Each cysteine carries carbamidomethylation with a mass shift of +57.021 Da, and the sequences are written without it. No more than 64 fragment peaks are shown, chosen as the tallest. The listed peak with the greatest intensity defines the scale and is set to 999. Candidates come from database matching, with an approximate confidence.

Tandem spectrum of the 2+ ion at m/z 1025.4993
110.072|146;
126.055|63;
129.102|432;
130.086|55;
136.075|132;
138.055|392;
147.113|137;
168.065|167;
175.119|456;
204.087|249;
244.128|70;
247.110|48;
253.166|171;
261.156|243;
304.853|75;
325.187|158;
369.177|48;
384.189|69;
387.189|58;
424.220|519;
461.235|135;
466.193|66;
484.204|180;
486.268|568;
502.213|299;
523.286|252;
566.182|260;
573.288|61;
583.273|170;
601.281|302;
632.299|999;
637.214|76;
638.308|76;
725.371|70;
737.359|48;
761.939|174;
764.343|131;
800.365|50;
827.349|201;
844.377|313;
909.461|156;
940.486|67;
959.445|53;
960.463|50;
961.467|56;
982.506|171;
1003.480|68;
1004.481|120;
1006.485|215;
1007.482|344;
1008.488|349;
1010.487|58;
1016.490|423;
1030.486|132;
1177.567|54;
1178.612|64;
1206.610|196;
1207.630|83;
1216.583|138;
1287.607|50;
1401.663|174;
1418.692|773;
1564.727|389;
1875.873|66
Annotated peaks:
632.299,y6
1418.692,b13
486.268,b4
175.119,y1
1016.490,precursor-H2O^2
1564.727,y15
844.377,y8
827.349,y8-NH3
1206.610,b11
1401.663,y14
253.166,b2-NH3
1216.583,y12
136.075,immonium Y
1030.486,y10
384.189,y3-NH3
1003.480,b9-NH3
1875.873,b18
1178.612,a11
1287.607,y13
Likeliest peptide: LRTDYNASVSVPDSSGPER
Confidence in the match: fairly confident
Molecular formula: C85H136N26O33; Calculated mass: 2048.9763 Da; Order taken from the database: L1-D4, S8-V9, S10-V11, P12-D13, S14-E18

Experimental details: Sample organism: Homo sapiens. Conditions of this sample: material: liver tissue; method: LC-MS/MS, Q Exactive HF. Fragmentation technique: HCD.